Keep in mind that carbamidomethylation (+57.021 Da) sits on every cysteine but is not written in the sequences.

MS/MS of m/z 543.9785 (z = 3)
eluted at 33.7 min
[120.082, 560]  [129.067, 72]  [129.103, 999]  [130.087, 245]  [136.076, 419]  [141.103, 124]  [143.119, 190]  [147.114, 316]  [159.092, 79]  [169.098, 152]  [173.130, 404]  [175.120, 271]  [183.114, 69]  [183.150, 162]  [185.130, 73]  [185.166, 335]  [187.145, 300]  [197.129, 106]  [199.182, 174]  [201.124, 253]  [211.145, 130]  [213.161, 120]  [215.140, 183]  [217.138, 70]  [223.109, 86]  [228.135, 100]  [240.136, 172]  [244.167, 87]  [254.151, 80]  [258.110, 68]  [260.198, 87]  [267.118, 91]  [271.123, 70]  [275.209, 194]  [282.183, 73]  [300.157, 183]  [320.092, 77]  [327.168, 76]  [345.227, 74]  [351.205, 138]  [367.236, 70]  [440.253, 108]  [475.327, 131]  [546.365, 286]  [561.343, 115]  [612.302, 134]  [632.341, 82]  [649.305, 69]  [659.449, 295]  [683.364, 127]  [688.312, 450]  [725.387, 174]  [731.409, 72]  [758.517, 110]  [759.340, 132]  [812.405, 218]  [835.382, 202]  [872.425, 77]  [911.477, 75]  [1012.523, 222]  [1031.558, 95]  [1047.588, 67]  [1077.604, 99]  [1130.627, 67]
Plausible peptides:
1) LPAASLGDM(+15.99)VLATVKK, near certain, 99%
Intensity explained: 34%
Source protein: 60S ribosomal protein L23, putative (PF3D7_1331800, Q8IE09)
Protein positions: 51-66
Organism: Plasmodium falciparum
Precursor neutral mass: 1628.914 Da
Labelled peaks:
y1-H2O 129.103
y1-NH3 130.087
y1 147.114
a2 183.150
b2 211.145
int PAA 240.136
y2 275.209
b3 282.183
int GDM(+15.99) 320.092
int PAAS 327.168
b5 440.253
y4 475.327
y5 546.365
y6 659.449
b8 725.387
y7 758.517
b9 872.425
y10 1077.604

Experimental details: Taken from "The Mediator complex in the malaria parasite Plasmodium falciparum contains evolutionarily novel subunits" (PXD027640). organism=Plasmodium falciparum 3D7. The digest was prepared with trypsin. The mass spectrometer was Q Exactive.